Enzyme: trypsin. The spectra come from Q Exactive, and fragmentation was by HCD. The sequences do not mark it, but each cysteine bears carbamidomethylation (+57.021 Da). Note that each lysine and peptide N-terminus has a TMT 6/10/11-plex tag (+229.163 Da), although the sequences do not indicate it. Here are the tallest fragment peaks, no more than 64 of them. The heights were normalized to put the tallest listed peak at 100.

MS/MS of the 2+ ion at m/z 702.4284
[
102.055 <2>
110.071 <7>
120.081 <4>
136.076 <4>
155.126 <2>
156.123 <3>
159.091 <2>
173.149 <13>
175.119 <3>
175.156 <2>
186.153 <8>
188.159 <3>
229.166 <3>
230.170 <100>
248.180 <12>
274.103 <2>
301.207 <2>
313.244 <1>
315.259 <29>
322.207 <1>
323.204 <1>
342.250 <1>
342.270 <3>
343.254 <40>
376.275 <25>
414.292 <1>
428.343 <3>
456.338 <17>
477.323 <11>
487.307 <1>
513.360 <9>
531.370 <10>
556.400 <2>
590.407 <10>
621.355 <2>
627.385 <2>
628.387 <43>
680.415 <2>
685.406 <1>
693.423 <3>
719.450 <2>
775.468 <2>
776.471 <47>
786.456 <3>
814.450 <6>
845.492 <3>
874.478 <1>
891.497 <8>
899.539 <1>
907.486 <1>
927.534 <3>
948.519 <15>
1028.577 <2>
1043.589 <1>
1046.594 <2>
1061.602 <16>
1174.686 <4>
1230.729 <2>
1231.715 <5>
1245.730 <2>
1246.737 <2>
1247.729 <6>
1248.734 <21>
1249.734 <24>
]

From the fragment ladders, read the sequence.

The neutral mass of the precursor (m/z 702.4284, 2+) is 1402.842 Da.

With water plus a proton (19.018) as the starting point, the y ladder from the C-terminus reads:
y1 376.275: +357.257 = K(+229.16)
y2 477.323: +101.048 = T
y3 590.407: +113.084 = L/I
y4 719.450: +129.043 = E
y5 776.471: +57.021 = G
y6 891.497: +115.026 = tentatively D
y7 948.519: +57.022 = G
y8 1061.602: +113.083 = L/I
Between the last y ion and the whole peptide (MH+): 342.25 = L/I with the terminal +229.16

Take a proton (1.007) as the start and read the b series from the N-terminus:
b1 343.254: +342.247 = L/I with the terminal +229.16
b2 456.338: +113.084 = L/I
b3 513.360: +57.022 = G
b4 628.387: +115.027 = tentatively D
b5 685.406: +57.019 = G
b6 814.450: +129.044 = E
b7 927.534: +113.084 = L/I
b8 1028.577: +101.043 = T
Gap from the last b ion to MH+ - H2O: 357.26 = K(+229.16)

These singly charged ions give only part of the sequence: LLG[gap 115.027]GELTK. L is written for L/I.

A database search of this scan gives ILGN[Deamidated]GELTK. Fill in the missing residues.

The gap of 115.027 is N[Deamidated], calculated 115.027.
Total: 1402.844 Da calculated, 1402.842 Da from the precursor.

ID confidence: firm, 99%
Marked peaks: imm. E 102.055, whole tag 230.170, a1 315.259, b1 343.254, y1 376.275, a2 428.343, b2 456.338, y2 477.323, b3 513.360, y3 590.407, b4 628.387, b5 685.406, precursor-H2O(2+) 693.423, y4 719.450, y5 776.471, a6 786.456, b6 814.450, y6-NH3 874.478, y6 891.497, a7 899.539, b7 927.534, y7 948.519, b8 1028.577, y8-H2O 1043.589, y8 1061.602